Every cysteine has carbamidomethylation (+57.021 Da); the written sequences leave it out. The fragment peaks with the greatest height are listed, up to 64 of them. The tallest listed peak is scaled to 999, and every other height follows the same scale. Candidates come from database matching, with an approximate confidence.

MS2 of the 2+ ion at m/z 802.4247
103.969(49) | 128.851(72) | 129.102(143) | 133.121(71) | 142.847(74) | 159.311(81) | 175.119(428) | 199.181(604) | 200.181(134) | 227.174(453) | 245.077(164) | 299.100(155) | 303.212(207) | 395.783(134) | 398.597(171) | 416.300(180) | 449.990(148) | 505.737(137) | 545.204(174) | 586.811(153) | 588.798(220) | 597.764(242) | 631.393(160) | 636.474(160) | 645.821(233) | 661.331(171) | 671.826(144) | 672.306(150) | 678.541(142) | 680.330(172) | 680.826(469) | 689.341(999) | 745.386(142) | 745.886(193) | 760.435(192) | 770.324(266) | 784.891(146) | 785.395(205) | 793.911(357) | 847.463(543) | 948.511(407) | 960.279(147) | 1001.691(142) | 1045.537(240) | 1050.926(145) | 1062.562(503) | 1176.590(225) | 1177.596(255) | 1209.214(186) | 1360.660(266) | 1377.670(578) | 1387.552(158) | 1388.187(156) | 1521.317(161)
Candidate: ILSNNNTSENTLKR
Probability: 0.99
Modifications: none; Theoretical neutral mass: 1602.8325 Da; Precursor error: +1.4 ppm; Explained intensity: 63%; Bond coverage: 12 of 13; Precursor neutral mass: 1602.835 Da
Peak labels: 689.341 is y12(2+); 199.181 is a2; 1377.670 is y12; 847.463 is y7; 1062.562 is y9; 680.826 is y12-17(2+); 227.174 is b2; 175.119 is y1; 948.511 is y8; 793.911 is precursor-17(2+); 1360.660 is y12-17; 1177.596 is y10 13C; 1045.537 is y9-17; 645.821 is y11(2+); 1176.590 is y10; 588.798 is y10(2+); 303.212 is y2; 745.886 is y13(2+); 760.435 is y6; 416.300 is y3; 680.330 is y12-18(2+); 631.393 is y5

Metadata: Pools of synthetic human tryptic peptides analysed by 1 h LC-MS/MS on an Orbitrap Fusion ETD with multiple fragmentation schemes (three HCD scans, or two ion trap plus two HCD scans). The fragments were produced by HCD. Origin: chemical peptide synthesis.